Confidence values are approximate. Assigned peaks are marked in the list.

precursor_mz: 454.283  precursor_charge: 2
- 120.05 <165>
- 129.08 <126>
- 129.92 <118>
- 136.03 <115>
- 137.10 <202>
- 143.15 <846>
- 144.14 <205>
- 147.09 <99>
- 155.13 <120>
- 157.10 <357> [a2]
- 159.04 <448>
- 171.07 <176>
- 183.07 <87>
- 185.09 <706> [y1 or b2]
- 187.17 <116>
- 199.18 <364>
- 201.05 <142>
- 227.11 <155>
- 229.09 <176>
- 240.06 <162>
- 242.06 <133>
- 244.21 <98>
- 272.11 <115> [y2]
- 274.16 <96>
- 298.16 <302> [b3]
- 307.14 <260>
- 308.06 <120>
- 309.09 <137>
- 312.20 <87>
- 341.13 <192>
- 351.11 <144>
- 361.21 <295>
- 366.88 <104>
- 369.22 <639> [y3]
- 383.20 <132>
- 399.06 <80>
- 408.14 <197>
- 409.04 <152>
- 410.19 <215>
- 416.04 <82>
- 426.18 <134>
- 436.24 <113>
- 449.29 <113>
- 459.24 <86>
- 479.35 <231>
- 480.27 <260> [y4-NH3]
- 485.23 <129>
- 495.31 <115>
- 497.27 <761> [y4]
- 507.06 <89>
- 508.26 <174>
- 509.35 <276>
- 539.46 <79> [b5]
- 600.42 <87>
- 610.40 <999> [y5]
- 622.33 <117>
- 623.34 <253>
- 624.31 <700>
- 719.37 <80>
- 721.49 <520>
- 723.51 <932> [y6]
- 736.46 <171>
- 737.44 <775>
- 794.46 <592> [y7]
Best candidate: LALIQPSR[+10.0083]
Match probability: 99%
PTMs: a heavy SILAC label on R8; Elemental formula: C34[13C]6H72N8[15N]4O11; Theoretical neutral mass: 906.5526 Da; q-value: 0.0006; Source protein: Phosphoserine phosphatase (PSPH, P78330)

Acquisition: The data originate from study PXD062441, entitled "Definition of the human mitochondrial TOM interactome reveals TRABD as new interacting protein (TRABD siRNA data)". Sampled organism(s): Homo sapiens. Conditions of this sample: strain: HEK293 Flp-In T-REx; material: whole cell lysate; medium: SILAC DMEM high glucose with 10% dialyzed FBS; time: 72 h after siRNA transfection; silac mix: TRABD siRNA versus non-targeting siRNA. Enzymatic digestion was performed using trypsin. Fragmentation by HCD; spectra measured on Orbitrap Ascend. The fragment scans are low resolution (about ±0.5 m/z).